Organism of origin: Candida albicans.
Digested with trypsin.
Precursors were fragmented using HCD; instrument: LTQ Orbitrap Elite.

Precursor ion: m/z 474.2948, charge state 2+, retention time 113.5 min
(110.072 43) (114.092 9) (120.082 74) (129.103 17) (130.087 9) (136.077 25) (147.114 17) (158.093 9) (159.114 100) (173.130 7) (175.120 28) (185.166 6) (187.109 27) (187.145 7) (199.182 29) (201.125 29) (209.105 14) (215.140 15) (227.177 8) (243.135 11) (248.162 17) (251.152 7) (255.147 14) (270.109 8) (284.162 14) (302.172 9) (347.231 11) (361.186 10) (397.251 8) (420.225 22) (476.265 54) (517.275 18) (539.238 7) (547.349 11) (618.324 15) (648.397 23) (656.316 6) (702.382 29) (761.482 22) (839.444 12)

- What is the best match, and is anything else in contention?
  1. SVITSIVTK, probability 99%

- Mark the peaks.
  147.114 -> y1 | 248.162 -> y2 | 347.231 -> y3 | 547.349 -> y5 | 648.397 -> y6 | 761.482 -> y7 | 187.109 -> b2 | 129.103 -> y1-H2O | 130.087 -> y1-NH3 | 159.114 -> a2 | 284.162 -> internal ITS-H2O | 302.172 -> internal ITS

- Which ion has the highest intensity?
  Ion a2 is the peak at m/z 159.114: the first 2 residues (SV), charge 1+, minus CO.